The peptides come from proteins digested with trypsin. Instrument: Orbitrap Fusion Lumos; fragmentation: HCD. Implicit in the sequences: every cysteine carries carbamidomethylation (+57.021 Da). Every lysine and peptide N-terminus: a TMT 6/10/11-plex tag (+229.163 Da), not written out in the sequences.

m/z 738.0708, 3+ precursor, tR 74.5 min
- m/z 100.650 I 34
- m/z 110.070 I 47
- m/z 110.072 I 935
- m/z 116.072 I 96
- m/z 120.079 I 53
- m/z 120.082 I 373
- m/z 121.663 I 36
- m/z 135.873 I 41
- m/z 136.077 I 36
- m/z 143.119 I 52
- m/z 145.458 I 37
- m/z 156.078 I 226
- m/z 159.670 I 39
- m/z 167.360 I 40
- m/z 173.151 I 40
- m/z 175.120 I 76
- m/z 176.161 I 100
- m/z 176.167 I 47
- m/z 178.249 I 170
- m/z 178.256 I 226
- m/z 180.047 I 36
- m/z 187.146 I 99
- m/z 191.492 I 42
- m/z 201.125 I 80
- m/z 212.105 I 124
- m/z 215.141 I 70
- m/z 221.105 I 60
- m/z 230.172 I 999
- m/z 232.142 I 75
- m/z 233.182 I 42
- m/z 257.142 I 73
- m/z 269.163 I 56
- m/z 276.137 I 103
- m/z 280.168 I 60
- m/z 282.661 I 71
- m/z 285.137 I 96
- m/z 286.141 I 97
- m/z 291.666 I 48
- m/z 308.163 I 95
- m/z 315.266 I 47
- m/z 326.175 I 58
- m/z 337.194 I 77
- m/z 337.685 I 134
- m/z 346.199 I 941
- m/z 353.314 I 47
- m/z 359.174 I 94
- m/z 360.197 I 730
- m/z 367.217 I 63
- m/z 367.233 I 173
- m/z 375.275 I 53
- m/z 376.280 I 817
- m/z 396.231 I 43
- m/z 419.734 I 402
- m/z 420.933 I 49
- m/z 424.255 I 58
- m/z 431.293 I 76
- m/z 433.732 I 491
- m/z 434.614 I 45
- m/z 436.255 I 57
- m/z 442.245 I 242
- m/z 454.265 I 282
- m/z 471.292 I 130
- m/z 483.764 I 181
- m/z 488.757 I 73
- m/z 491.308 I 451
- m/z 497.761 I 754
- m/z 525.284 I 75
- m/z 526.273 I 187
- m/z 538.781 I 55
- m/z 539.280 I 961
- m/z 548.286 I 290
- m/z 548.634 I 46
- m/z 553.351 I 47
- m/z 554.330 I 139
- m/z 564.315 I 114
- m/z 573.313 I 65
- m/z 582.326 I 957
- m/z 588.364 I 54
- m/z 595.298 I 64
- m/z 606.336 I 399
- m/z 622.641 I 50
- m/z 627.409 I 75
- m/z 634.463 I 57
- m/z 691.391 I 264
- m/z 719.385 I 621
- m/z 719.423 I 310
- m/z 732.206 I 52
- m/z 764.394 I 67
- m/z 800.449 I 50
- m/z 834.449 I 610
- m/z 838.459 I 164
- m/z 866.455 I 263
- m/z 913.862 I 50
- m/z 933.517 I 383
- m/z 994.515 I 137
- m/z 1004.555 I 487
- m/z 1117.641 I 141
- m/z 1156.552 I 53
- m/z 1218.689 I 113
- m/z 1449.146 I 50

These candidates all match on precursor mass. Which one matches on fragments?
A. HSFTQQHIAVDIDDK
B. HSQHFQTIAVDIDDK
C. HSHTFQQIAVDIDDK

Option: B; peptide: HSQHFQTIAVDIDDK. Matches among the b and y ions: 11 for A, 20 for B and 11 for C.

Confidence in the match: 0.99
Marked peaks: {"H immonium": 110.072, "F immonium": 120.082, "int. TI-CO": 187.146, "int. TI": 215.141, "cleaved tag": 230.172, "int. HF-CO": 257.142, "int. FQ": 276.137, "b3-H2O++": 282.661, "int. HF": 285.137, "int. AVD": 286.141, "b3++": 291.666, "b4++": 360.197, "b1": 367.233, "y1": 376.280, "b5++": 433.732, "b2-H2O": 436.255, "b2": 454.265, "b6-H2O++": 488.757, "y2": 491.308, "b6++": 497.761, "b7-H2O++": 539.280, "b7++": 548.286, "a3": 554.330, "b3-H2O": 564.315, "b3": 582.326, "y3": 606.336, "a4": 691.391, "b4": 719.385, "y4": 719.423, "y5": 834.449, "a5": 838.459, "b5": 866.455, "y6": 933.517, "b6": 994.515, "y7": 1004.555, "y8": 1117.641, "y9": 1218.689}